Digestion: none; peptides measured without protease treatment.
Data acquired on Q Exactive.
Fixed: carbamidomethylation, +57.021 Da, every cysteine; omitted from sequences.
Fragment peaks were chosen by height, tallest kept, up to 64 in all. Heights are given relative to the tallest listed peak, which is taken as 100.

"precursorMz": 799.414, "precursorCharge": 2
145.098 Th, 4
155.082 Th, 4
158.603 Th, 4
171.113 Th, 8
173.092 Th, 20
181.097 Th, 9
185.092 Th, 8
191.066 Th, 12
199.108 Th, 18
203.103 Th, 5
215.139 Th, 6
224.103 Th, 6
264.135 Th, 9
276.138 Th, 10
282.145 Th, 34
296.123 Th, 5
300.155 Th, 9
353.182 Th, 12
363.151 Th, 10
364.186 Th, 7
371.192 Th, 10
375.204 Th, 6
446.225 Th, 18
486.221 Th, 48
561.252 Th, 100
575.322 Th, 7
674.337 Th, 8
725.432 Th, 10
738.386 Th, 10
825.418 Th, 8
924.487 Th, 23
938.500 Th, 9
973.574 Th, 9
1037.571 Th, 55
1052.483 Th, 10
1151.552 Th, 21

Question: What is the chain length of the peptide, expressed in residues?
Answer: It has 15 residues.

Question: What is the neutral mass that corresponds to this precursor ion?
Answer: Take the m/z, subtract 1.00728, multiply what remains by 2, and you get 1596.813 Da.

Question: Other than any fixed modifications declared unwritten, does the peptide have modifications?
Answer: Yes, the peptide has oxidation on M1.

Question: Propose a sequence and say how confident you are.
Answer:
- M(+15.99)KTVYVSVLPTTADG [almost certain]

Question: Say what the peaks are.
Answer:
145.10  internal-TA-CO
155.08  internal-TA-H2O
171.11  internal-PT-CO
173.09  internal-TA
181.10  internal-PT-H2O
185.09  internal-TT-H2O
191.07  y2
199.11  internal-PT
203.10  internal-TT
276.14  b2
282.15  internal-PTT-H2O
300.16  internal-PTT
363.15  y4
364.19  internal-TVY
371.19  internal-PTTA
486.22  internal-PTTAD
561.25  y6
575.32  b5-CH4SO
674.34  y7
738.39  b6
825.42  b7
924.49  b8
973.57  b9-CH4SO
1037.57  b9

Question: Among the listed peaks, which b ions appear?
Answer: b2, b6, b7, b8 and b9.

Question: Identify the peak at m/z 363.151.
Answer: The annotation at m/z 363.151 is y4, which stands for the last 4 residues (TADG), charge 1+.

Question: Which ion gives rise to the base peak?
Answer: The signal at m/z 561.252 corresponds to y6, namely the last 6 residues (PTTADG), charge 1+.